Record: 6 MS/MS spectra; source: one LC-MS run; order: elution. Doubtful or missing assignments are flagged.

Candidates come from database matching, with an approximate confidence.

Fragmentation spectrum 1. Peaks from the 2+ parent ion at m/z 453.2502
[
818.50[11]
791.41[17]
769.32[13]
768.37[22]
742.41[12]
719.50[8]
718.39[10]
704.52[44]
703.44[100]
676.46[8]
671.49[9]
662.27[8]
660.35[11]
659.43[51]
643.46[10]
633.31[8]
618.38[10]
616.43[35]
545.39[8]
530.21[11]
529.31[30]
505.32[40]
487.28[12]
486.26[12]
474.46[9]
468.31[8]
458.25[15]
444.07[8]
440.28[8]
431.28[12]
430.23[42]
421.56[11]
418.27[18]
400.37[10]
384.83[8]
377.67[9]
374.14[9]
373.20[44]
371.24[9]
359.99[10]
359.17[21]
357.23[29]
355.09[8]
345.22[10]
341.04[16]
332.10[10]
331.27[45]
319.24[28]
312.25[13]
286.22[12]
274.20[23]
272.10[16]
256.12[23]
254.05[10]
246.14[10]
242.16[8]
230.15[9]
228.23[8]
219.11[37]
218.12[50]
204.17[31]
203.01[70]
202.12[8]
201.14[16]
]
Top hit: SDSSVVIAK [very strong]
Calculated mass: 904.4866 Da
Share of listed intensity explained: 42%
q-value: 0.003
Residues the ladder does not order: A8-K9
Explained peaks: y2-17 = 201.14; b2 = 203.01; y2 = 218.12; b3-18 = 272.10; y3 = 331.27; b4-18 = 359.17; y4 = 430.23; y4 iso1 = 431.28; b5-18 = 458.25; y5 = 529.31; y5 iso1 = 530.21; y6 = 616.43; y7 = 703.44; y7 iso1 = 704.52; y8 = 818.50

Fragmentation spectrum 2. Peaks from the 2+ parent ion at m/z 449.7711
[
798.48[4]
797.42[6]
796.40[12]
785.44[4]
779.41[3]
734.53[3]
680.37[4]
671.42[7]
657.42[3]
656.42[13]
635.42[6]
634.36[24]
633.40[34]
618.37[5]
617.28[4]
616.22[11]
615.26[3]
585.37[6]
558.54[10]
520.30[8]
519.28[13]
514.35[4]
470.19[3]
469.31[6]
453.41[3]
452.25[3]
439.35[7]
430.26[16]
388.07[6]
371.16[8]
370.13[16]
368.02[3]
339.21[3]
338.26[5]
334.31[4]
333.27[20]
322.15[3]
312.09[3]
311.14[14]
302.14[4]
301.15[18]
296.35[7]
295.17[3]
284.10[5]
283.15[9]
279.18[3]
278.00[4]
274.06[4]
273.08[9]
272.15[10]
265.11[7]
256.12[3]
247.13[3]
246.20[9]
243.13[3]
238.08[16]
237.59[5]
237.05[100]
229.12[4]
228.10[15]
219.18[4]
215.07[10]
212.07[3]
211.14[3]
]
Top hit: LNLKPGGVT [strong]
Calculated mass: 897.5284 Da
Share of listed intensity explained: 17%
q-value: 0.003
Residues the ladder does not order: none
Explained peaks: b2-17 = 211.14; y2 = 219.18; b2 = 228.10; y4 = 333.27; y5 = 430.26; b4-17 = 452.25; b4 = 469.31; y6 = 558.54; y7 = 671.42; b7 = 680.37; b8 = 779.41; y8 = 785.44

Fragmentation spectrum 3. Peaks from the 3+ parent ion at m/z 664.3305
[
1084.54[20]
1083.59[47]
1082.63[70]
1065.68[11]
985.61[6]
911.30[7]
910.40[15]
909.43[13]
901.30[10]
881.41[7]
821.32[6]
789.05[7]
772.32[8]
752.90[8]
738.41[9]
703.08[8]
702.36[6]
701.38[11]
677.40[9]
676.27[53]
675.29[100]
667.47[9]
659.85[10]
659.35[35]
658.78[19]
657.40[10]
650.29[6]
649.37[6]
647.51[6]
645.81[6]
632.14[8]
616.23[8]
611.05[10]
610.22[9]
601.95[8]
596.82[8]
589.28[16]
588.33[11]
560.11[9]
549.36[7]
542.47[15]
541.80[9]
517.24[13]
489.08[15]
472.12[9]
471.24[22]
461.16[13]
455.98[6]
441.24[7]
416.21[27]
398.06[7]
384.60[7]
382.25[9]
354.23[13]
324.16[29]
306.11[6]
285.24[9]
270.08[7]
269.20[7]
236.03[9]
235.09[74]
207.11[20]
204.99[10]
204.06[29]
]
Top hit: GFFHADPHPGNLLATPDGK [very strong]
Calculated mass: 1989.9697 Da
Share of listed intensity explained: 55%
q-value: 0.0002
Residues the ladder does not order: G1-H4, G10-N11, P16-D17, G18-K19
Explained peaks: y2 = 204.06; a3 = 324.16; y4 = 416.21; b4-18 = 471.24; b4-18 iso1 = 472.12; b4 = 489.08; y5 = 517.24; y11^2+ = 541.80; b5 = 560.11; y6 = 588.33; b11^2+ = 589.28; y12^2+ = 610.22; b12^2+ = 645.81; y13^2+ = 659.35; b6 = 675.29; b6 iso1 = 676.27; y7 = 701.38; b7 = 772.32; a8 = 881.41; b8 = 909.43; y10 = 985.61; y11 = 1082.63; y11 iso1 = 1083.59

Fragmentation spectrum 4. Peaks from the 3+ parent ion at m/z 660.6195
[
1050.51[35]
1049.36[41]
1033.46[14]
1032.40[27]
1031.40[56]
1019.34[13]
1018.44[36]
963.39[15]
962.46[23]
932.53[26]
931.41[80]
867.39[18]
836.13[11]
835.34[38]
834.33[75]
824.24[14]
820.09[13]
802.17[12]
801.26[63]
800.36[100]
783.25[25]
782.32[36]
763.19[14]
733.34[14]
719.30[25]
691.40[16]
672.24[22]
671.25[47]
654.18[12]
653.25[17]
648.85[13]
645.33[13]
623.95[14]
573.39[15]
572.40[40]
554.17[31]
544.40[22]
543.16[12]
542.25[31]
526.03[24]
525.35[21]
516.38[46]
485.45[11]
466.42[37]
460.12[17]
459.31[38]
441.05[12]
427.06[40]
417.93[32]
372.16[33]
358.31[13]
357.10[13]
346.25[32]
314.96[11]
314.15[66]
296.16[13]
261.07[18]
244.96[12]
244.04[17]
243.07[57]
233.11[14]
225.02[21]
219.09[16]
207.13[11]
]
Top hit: AYHSLFDQSMEEDIASH [very strong]
Calculated mass: 1978.8367 Da
Share of listed intensity explained: 62%
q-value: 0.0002
Residues the ladder does not order: A1-H3, D13-I14, S16-H17
Explained peaks: a2 = 207.13; y2 = 243.07; y3-18 = 296.16; y3 = 314.15; b3 = 372.16; b7^2+ = 417.93; b4 = 459.31; y8^2+ = 466.42; b9-18^2+ = 516.38; b9^2+ = 525.35; y5 = 542.25; y5 iso1 = 543.16; b5 = 572.40; b5 iso1 = 573.39; y6-18 = 653.25; y6 = 671.25; y6 iso1 = 672.24; a6 = 691.40; b6 = 719.30; y7 = 800.36; y7 iso1 = 801.26; b7 = 834.33; b7 iso1 = 835.34; y8 = 931.41; y8 iso1 = 932.53; b8 = 962.46; b8 iso1 = 963.39; y9 = 1018.44; y9 iso1 = 1019.34; b9 = 1049.36

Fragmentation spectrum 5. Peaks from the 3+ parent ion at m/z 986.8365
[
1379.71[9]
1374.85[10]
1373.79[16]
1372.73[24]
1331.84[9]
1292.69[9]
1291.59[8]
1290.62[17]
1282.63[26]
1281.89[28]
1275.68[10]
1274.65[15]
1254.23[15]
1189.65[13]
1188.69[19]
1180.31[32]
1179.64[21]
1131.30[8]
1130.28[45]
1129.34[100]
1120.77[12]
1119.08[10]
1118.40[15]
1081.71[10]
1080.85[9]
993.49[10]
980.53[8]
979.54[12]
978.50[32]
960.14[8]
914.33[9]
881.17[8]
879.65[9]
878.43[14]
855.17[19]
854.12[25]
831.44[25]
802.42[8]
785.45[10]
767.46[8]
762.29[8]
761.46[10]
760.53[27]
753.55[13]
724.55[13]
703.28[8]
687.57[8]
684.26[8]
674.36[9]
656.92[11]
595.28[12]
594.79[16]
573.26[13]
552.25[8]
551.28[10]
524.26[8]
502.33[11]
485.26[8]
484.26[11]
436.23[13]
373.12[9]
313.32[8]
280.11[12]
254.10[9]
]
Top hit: EAPVGFTPPQLDPNTPSPIFAGSTGGLLR with a sodium ion in place of a proton (+21.982 Da); the site is not settled [weak]
Explained peaks: b3-18 = 280.11; b5-18 = 436.23; a6 = 573.26; y12^2+ = 594.79; a7 = 674.36; b7-18 = 684.26; y7 = 703.28; y8 = 760.53; y8 iso1 = 761.46; y9 = 831.44; b9-18 = 878.43; y10 = 978.50; y10 iso1 = 979.54; y21^2+ = 1080.85; y22^2+ = 1129.34; y23^2+ = 1179.64; y12 = 1188.69; y12 iso1 = 1189.65; b12 = 1274.65; y13 = 1275.68; y25^2+ = 1281.89; y14 = 1372.73; y14 iso1 = 1373.79; y27^2+ = 1379.71

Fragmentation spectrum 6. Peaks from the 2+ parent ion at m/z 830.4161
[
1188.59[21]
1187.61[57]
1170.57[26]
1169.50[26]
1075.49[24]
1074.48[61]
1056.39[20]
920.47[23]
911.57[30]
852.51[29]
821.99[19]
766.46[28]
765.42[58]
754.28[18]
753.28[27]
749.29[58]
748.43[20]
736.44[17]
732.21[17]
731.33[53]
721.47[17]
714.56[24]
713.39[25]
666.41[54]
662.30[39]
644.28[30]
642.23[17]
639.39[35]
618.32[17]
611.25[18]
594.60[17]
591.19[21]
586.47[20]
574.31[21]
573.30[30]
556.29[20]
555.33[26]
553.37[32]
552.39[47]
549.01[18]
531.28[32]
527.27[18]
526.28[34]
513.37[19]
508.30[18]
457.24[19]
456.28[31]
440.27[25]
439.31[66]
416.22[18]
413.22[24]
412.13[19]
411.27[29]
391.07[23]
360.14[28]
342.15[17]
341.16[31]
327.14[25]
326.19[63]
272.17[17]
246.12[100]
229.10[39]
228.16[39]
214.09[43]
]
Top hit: ASMGSDLSPLDLINVQ [strong]
Calculated mass: 1658.8185 Da
Share of listed intensity explained: 37%
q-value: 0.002
Residues the ladder does not order: A1-L7, P9-D11, V15-Q16
Explained peaks: y2-18 = 228.16; y2 = 246.12; b3-18 = 272.17; y3 = 360.14; b5-18 = 416.22; y4-17 = 456.28; b6-18 = 531.28; y5 = 586.47; b7-18 = 644.28; b7 = 662.30; b8-18 = 731.33; b8-18 iso1 = 732.21; b8 = 749.29; y8 = 911.57; b11-18 = 1056.39; b11 = 1074.48; b11 iso1 = 1075.49; b12-18 = 1169.50; b12 = 1187.61; b12 iso1 = 1188.59

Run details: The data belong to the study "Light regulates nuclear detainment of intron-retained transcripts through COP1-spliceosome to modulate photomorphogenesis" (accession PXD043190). Species of origin: Arabidopsis thaliana. Recorded for this sample: genotype: DCS6 overexpression (YFP tag); treatment: immunoprecipitation bait DCS6 (YFP tag). Peptides were produced with trypsin as the protease. These are HCD spectra acquired on Orbitrap Fusion. Fragments were measured at unit resolution, so match them within 0.5 m/z.